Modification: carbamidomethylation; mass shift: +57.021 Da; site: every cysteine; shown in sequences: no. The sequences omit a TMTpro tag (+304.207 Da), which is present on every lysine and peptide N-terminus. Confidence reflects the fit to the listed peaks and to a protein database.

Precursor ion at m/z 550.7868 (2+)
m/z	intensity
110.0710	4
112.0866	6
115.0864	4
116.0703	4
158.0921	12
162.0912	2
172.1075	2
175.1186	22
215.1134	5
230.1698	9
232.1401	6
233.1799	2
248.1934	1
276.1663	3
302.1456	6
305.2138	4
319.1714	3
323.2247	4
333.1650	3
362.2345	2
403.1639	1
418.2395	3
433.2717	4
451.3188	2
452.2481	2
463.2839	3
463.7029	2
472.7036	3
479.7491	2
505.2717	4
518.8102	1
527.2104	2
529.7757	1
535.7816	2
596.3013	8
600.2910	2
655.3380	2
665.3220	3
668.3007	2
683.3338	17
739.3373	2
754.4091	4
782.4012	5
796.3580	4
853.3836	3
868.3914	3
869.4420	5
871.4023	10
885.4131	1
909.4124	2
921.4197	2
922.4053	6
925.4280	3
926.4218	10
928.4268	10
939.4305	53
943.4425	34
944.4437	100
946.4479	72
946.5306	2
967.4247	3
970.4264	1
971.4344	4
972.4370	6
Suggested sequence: GAM[Dioxidation]SVSGR (90%)
Modifications: dioxidation on M3; Chemical formula: C37[13C]7H78N12[15N]2O16S; Theoretical neutral mass: 1099.5616 Da; Matched intensity: 23%; Bonds covered: 7 of 7; Residues whose order the peaks leave open: none
Interpreted peaks: 112.09: immonium R-NH3; 158.09: y1-NH3+; 175.12: y1+; 215.11: y2-NH3+; 232.14: y2+; 302.15: y3-NH3+; 305.21: intact tag; 319.17: y3+; 362.23: b1+; 418.24: y4+; 433.27: b2+; 505.27: y5+; 596.30: b3+; 655.34: a4+; 665.32: b4-H2O+; 668.30: y6+; 683.33: b4+; 739.34: y7+; 754.41: a5+; 782.40: b5+

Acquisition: The sample originates from Homo sapiens. The digesting enzyme was trypsin. Peptides were fragmented with HCD and the spectra were recorded on Orbitrap Exploris 480.